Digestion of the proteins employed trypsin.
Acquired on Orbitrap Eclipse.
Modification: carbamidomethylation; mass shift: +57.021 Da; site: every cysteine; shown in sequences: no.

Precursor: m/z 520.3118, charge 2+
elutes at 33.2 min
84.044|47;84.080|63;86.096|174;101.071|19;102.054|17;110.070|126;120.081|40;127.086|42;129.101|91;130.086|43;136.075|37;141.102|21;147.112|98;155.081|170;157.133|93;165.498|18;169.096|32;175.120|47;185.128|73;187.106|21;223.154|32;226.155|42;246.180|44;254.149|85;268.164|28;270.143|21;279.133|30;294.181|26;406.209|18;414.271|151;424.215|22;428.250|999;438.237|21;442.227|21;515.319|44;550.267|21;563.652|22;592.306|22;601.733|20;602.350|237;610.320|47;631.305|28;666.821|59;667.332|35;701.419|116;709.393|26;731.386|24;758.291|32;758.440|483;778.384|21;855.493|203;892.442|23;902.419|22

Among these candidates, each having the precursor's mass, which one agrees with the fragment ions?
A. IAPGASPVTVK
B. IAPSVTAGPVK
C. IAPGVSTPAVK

Which one? C, IAPGVSTPAVK.

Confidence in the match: secure, 99%
Peak identities:
y(1) 147.112
y(2) 246.180
y(4) 414.271
y(5) 515.319
y(6) 602.350
y(7) 701.419
y(8) 758.440
y(9) 855.493
y(9)++ 428.250
b(2) 185.128
y(1)-H2O 129.101
y(1)-NH3 130.086
a(2) 157.133
int(PG-CO) 127.086
int(AP-CO) 141.102
int(PG) 155.081
int(AP) 169.096
int(VS) 187.106
int(PGV) 254.149
int(PAV) 268.164
int(TPA) 270.143
int(PGVST) 442.227
immonium K-NH3 84.080
immonium L/I 86.096